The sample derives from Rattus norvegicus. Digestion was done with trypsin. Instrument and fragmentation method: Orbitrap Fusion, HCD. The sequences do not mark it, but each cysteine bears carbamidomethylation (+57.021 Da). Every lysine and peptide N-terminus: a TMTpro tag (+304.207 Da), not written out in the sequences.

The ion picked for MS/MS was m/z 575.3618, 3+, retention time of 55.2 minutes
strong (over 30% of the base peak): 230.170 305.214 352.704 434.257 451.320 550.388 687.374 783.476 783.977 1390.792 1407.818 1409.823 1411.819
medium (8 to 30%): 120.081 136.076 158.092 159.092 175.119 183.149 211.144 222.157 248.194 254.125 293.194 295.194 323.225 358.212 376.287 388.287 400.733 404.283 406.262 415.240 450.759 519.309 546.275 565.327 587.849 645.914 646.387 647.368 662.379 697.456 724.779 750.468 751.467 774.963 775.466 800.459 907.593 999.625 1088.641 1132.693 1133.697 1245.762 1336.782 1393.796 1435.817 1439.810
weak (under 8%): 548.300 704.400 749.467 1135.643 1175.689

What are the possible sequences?
1. ENRLPLFVK, probability 99%

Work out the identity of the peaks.
immonium F at 120.081 | intact tag at 305.214 | b3++ at 352.704 | internal-PLF at 358.212 | b4-NH3++ at 400.733 | a1 at 406.262 | b1 at 434.257 | y1 at 451.320 | b2 at 548.300 | y2 at 550.388 | b7++ at 587.849 | y8++ at 645.914 | b3-NH3 at 687.374 | y3 at 697.456 | b3 at 704.400 | b4-NH3 at 800.459 | y5 at 907.593

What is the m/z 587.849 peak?
At m/z 587.849 the ion is b7++, which denotes the first 7 residues (ENRLPLF), charge 2+.

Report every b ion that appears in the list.
b1, b2, b3 and b7.